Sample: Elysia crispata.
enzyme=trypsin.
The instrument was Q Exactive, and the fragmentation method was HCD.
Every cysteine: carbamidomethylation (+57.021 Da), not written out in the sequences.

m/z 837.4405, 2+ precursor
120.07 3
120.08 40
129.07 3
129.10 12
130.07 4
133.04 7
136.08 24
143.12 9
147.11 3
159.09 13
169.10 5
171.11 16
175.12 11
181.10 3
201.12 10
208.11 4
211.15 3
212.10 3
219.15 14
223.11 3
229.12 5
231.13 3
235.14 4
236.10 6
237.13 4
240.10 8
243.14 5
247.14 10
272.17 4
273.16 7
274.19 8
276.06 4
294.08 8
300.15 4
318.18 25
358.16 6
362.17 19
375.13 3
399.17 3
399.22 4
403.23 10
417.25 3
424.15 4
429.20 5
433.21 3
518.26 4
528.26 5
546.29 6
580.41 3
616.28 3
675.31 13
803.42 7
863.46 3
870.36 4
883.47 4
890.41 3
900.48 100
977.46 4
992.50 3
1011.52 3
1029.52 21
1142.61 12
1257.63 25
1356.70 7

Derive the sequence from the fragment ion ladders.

Precursor at m/z 837.4405 and 2+, hence neutral mass 1672.866 Da.

y ladder as read from the C-terminus, with water plus a proton (19.018) as the base:
y1 175.12: +156.10 = R
y2 274.19: +99.07 = V
y3 403.23: +129.04 = E
y4 518.26: +115.03 = D
y ion 803.42: +285.16 = a gap, perhaps E + R, or V + W
y ion 900.48: +97.06 = P
y ion 1029.52: +129.04 = E
y ion 1142.61: +113.09 = L/I
y ion 1257.63: +115.02 = D
y ion 1356.70: +99.07 = V
From the last y ion up to MH+: 317.17 = a stretch of undetermined residues

Beginning at a proton (1.007), read the b ions from the N-terminus:
b2 171.11: +170.10 = a gap, perhaps A + V, or G + L/I
b3 318.18: +147.07 = F
b4 417.25: +99.07 = V

Sequence with mass gaps: {170.10}FVDLEP{285.16}DEVR. L stands for leucine or isoleucine, which have the same mass.

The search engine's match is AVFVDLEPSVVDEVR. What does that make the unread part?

AV accounts for the 170.10 gap (calc. 170.106).
SVV accounts for the 285.16 gap (calc. 285.169).
The peptide's calculated mass is 1672.867 Da.

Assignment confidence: very strong, 99%
Labelled peaks:
120.08,imm(F)
143.12,a2+
171.11,b2+
175.12,y1+
201.12,internal-DL-CO
219.15,internal-VF-CO
229.12,internal-DL
243.14,internal-LE
247.14,internal-VF
274.19,y2+
318.18,b3+
362.17,internal-FVD
403.23,y3+
417.25,b4+
518.26,y4+
803.42,y7+
900.48,y8+
1011.52,y9-H2O+
1029.52,y9+
1142.61,y10+
1257.63,y11+
1356.70,y12+